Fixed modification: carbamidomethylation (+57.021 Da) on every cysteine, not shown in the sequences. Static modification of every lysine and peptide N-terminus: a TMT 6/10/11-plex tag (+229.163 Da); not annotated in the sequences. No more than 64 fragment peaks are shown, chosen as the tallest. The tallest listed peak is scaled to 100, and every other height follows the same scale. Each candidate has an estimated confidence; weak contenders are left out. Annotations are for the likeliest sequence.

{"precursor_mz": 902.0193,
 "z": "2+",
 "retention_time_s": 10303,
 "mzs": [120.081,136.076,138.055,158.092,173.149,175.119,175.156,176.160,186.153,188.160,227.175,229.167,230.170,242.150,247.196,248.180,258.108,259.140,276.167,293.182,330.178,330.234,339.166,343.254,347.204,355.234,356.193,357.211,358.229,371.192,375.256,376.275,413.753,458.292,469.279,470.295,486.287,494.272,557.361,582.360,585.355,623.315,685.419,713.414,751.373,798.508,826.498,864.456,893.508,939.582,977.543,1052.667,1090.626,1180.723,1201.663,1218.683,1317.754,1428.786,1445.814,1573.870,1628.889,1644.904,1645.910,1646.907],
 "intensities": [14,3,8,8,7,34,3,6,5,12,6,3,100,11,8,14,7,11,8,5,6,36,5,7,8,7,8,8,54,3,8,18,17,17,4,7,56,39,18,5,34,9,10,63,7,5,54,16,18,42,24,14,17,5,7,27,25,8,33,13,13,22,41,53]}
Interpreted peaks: F immonium = 120.081, y1-NH3 = 158.092, y1 = 175.119, internal-IL = 227.175, cleaved tag = 230.170, internal-QI = 242.150, internal-QE = 258.108, y2-NH3 = 259.140, y2 = 276.167, y3-NH3 = 330.178, a1 = 330.234, y3 = 347.204, internal-QIL = 355.234, internal-QVQ = 356.193, b1 = 358.229, internal-LQE = 371.192, a2 = 458.292, internal-QVQI = 469.279, b2 = 486.287, y4 = 494.272, a3 = 557.361, b3 = 585.355, y5 = 623.315, a4 = 685.419, b4 = 713.414, y6 = 751.373, a5 = 798.508, b5 = 826.498, y7 = 864.456, parent-NH3++ = 893.508, b6 = 939.582, y8 = 977.543, b7 = 1052.667, y9 = 1090.626, b8 = 1180.723, y10-NH3 = 1201.663, y10 = 1218.683, y11 = 1317.754, y12-NH3 = 1428.786, y12 = 1445.814
Rank 1: QQVQILLQEFATR (99%)
Modifications: only the fixed ones | Molecular formula: C78[13C]4H136N21[15N]O23 | Intensity explained: 75% | Backbone bonds with an ion: 12 of 12 | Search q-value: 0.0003 | Organism: Homo sapiens | Observed mass: 1802.024 Da

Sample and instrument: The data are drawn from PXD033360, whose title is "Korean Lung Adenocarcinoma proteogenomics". Species sampled: Homo sapiens. Recorded for this sample: material: lung tissue; clinical group: never-smoker lung adenocarcinoma without EGFR or ALK alteration; extract: tryptic peptides, high-pH reversed-phase fraction, global proteome; fraction: 18. Proteins were digested with trypsin. MS instrument: Q Exactive | fragmentation: HCD.